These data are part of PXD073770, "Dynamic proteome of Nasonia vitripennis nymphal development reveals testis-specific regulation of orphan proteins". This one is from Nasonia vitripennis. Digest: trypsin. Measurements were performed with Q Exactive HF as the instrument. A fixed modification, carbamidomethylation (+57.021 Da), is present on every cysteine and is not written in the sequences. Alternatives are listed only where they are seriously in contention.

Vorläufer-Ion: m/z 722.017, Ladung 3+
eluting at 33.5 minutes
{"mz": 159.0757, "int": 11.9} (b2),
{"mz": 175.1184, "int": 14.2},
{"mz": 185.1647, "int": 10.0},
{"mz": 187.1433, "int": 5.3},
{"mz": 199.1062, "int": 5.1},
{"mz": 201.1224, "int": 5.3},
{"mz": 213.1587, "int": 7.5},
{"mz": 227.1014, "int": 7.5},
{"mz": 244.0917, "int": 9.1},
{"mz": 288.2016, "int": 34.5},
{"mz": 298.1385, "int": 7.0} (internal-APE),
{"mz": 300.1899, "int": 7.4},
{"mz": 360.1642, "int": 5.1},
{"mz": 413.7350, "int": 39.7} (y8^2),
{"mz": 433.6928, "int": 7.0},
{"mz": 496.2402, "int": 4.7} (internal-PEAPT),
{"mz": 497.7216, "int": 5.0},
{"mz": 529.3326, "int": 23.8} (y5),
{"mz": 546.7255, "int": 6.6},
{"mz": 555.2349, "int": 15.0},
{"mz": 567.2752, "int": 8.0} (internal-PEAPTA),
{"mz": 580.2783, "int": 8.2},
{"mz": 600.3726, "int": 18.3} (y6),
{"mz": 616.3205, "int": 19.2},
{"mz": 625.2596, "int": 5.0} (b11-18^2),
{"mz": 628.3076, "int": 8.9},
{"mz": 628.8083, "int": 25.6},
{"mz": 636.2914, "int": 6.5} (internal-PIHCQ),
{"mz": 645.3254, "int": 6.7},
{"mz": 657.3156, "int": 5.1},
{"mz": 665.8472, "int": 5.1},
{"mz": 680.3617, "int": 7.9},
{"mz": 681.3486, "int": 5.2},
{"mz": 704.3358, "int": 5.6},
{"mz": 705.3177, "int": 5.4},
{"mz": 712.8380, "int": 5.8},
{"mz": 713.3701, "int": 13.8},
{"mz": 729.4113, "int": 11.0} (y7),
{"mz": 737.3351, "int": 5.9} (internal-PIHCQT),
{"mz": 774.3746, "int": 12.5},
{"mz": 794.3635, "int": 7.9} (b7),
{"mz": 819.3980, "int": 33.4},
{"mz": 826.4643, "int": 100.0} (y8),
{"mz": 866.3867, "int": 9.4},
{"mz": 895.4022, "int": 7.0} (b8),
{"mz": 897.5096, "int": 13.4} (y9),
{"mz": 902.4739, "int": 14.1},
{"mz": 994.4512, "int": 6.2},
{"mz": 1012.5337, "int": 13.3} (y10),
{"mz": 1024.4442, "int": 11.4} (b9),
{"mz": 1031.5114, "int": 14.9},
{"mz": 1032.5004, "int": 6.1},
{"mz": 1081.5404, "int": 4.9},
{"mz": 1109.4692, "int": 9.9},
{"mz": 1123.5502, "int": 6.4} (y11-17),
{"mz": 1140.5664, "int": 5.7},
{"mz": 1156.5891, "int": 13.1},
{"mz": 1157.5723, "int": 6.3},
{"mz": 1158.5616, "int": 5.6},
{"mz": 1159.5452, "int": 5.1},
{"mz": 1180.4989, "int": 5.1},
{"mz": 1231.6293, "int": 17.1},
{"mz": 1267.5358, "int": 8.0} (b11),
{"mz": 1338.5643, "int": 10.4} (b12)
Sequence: SAPIHCQTEQDAPEAPTAIK 99%
Mods: only the fixed ones; Calculated monoisotopic mass: 2163.0266 Da; Backbone bonds with an ion: 10 of 19; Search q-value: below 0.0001; Measured neutral mass: 2163.029 Da; Residues whose order the peaks leave open: S1-A2, P3-Q7, P16-K20
Probable second peptide in the scan: LVSLEKENQDLR (2+, m/z 722.39): y1 175.1184, b2 213.1587, y2 288.2016, b3 300.1899, y5 645.3254, y6 774.3746, y8 1031.5114, y10 1231.6293